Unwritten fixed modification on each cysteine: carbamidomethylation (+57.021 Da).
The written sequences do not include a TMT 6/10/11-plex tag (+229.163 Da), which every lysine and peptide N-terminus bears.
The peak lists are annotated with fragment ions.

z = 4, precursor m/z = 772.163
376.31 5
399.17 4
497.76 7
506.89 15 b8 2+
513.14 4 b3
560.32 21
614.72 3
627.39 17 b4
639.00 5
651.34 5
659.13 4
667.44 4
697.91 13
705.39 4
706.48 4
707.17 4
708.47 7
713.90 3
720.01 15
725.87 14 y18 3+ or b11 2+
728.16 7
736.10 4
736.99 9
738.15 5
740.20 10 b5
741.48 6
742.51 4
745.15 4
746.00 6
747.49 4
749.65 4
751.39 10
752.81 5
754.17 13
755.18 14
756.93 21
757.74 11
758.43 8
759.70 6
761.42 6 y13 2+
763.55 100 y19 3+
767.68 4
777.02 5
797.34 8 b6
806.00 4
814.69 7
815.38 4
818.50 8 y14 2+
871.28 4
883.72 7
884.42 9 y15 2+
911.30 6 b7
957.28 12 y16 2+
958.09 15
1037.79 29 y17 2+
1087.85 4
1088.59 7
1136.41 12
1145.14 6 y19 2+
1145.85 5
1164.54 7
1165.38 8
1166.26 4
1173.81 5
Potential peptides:
1. GLINLGNTCFMNCIVQALTHTPLLR (prob. 0.75)
2. GLINLGNTCFMNCIVQALTHTPILR (prob. 0.10)

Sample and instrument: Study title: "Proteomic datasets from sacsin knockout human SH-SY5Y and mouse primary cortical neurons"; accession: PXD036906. In terms of species, the sample is from Mus musculus. The peptides come from proteins digested with trypsin. Frag. method: CID. MS2 resolution: low (0.5 m/z tolerance).